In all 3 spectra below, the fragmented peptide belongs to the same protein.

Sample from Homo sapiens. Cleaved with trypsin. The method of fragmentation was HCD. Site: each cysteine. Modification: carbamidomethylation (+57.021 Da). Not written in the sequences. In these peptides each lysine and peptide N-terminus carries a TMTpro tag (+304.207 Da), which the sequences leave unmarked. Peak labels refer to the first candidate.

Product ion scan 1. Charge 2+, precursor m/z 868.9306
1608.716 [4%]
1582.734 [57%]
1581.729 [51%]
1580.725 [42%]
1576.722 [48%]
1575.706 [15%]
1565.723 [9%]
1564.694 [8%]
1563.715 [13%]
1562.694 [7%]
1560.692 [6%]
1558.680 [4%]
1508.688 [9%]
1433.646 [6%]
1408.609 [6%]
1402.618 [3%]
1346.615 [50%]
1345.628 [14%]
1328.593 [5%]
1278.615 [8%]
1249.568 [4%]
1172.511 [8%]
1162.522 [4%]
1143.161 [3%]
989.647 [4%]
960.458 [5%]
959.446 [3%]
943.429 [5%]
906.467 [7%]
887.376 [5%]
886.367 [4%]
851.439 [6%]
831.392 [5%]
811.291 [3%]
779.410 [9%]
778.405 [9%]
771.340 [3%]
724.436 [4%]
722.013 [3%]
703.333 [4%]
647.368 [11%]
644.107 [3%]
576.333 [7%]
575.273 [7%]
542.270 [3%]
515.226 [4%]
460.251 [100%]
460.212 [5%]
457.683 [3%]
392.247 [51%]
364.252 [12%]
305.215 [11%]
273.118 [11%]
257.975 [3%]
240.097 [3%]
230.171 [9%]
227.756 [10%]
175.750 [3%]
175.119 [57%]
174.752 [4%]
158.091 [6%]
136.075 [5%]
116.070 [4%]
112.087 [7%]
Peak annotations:
460.251	y4
175.119	y1
392.247	b1
1345.628	y12
364.252	a1
647.368	b4
305.215	intact tag
273.118	y2-NH3
779.410	b5 iso1
778.405	b5
112.087	imm R-NH3
575.273	y5
906.467	b6
576.333	b3
158.091	y1-NH3
831.392	y7
1328.593	y12-NH3
515.226	internal PSAMQ
703.333	y6
959.446	y8
Putative peptide: SPSAMQQQDGLDR
Chance of being right: 0.99

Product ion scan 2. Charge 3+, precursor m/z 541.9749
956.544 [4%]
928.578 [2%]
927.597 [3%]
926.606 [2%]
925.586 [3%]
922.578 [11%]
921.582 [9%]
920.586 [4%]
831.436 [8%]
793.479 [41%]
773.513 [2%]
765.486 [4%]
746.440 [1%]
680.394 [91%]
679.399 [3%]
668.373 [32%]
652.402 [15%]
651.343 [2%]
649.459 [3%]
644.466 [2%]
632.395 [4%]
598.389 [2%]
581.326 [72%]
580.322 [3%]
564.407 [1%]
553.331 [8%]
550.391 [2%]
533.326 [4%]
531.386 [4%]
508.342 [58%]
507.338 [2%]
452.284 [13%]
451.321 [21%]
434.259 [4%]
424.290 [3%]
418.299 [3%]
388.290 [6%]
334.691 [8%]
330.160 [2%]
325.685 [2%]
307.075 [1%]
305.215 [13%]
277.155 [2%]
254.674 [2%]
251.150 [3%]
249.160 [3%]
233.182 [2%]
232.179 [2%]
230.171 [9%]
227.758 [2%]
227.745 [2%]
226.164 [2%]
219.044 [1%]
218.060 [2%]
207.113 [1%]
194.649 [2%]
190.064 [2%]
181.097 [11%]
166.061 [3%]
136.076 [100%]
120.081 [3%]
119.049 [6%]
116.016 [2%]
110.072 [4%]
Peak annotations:
136.076	imm Y
680.394	b3
581.326	b2
508.342	y2
793.479	b4
668.373	y3
451.321	y1
652.402	a3
452.284	b1
305.215	intact tag
334.691	y3++
831.436	y4
553.331	a2
765.486	a4
956.544	b5
120.081	imm F
249.160	internal LY-CO
424.290	a1
651.343	y3-NH3
226.164	y1++
218.060	internal CG
190.064	internal CG-CO
254.674	y2++
277.155	internal LY
Putative peptide: FEVLYCGK
Chance of being right: 0.99

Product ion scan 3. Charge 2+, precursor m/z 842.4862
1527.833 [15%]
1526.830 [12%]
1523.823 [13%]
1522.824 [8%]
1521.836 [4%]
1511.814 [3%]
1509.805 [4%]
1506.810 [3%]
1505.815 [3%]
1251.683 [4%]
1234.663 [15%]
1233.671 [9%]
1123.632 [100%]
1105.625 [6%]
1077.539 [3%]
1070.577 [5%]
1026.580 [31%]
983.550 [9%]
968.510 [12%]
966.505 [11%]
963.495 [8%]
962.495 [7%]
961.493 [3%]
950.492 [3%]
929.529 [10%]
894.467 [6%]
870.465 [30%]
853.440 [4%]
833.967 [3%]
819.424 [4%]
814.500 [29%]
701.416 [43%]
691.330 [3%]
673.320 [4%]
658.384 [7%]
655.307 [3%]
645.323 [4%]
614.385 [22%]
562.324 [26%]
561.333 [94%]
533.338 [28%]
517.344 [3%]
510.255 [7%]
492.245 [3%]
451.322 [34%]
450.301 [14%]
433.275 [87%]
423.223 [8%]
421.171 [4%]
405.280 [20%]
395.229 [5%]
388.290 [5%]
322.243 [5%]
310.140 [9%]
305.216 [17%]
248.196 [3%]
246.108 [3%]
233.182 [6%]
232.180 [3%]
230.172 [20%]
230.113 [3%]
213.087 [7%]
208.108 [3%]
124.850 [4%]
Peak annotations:
1123.632	y7
561.333	b2
433.275	b1
701.416	y3
451.322	y1
1026.580	y6
870.465	b5
814.500	y4
533.338	a2
562.324	y7++
614.385	y2
405.280	a1
305.216	intact tag
1234.663	y8-NH3
929.529	y5
310.140	internal PPD
1233.671	y8-H2O
983.550	b6
423.223	internal PPDI
213.087	internal PD
658.384	b3
510.255	internal PPDIS
1105.625	y7-H2O
1070.577	b7
1251.683	y8
853.440	b5-NH3
673.320	internal PPDISY
833.967	prec-NH3++
Putative peptide: QQPPDISYK
Chance of being right: 0.99

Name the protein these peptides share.
TBC1 domain family member 4 (TBC1D4, O60343).

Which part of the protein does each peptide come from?
FEVLYCGK (202-209), SPSAMQQQDGLDR (787-799), QQPPDISYK (945-953).

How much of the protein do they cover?
The covered part amounts to 30 of 1298 residues (2%).